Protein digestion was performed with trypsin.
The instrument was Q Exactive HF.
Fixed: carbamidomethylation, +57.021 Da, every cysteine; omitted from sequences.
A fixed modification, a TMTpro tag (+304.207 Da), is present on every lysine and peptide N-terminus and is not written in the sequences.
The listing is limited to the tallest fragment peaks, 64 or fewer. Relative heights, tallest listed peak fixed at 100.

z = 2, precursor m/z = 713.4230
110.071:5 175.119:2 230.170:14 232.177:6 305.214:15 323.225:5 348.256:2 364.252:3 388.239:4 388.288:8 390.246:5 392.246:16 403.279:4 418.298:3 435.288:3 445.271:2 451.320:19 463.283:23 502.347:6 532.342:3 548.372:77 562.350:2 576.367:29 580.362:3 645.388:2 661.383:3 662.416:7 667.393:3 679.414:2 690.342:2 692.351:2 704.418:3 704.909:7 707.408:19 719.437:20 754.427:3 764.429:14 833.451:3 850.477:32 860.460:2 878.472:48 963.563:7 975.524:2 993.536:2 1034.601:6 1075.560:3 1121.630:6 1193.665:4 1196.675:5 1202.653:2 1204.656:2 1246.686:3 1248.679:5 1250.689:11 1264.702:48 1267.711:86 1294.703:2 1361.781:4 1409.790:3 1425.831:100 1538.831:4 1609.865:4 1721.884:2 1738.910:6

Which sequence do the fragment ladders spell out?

Precursor (2+) at m/z 713.4230: neutral mass 1424.831 Da.

Series: y; read from: C-terminus; start: water plus a proton (19.018):
y1 451.320: +432.302 = K(+304.21)
y2 548.372: +97.052 = P
y3 662.416: +114.044 = N
y4 719.437: +57.021 = G
y5 850.477: +131.040 = M
y6 963.563: +113.086 = L/I
y7 1034.601: +71.038 = A
From the last y ion to the whole peptide (MH+): 391.24 = S with the terminal +304.21

b series read N-terminus first; origin at a proton (1.007):
b1 392.246: +391.239 = S with the terminal +304.21
b2 463.283: +71.037 = A
b3 576.367: +113.084 = L/I
b4 707.408: +131.041 = M
b5 764.429: +57.021 = G
b6 878.472: +114.043 = N
b7 975.524: +97.052 = P
Step from the last b ion to MH+ less water: 432.30 = K(+304.21)

For the matched peptide, SAIMGNPK, the calculated mass is 1424.831 Da. The steps do not tell L from I, so the letters chosen there are not shown by the ladders.

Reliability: firm
Assigned peaks: y1 = 451.320; y2 = 548.372; y3 = 662.416; y4 = 719.437; y5 = 850.477; y6 = 963.563; y7 = 1034.601; b1 = 392.246; b2 = 463.283; b3 = 576.367; b4 = 707.408; b5 = 764.429; b6 = 878.472; b7 = 975.524; y3-NH3 = 645.388; y5-NH3 = 833.451; b2-H2O = 445.271; b6-H2O = 860.460; a1 = 364.252; a2 = 435.288; a4 = 679.414; precursor-H2O^2 = 704.418; precursor-NH3^2 = 704.909; precursor = 1425.831; whole tag = 305.214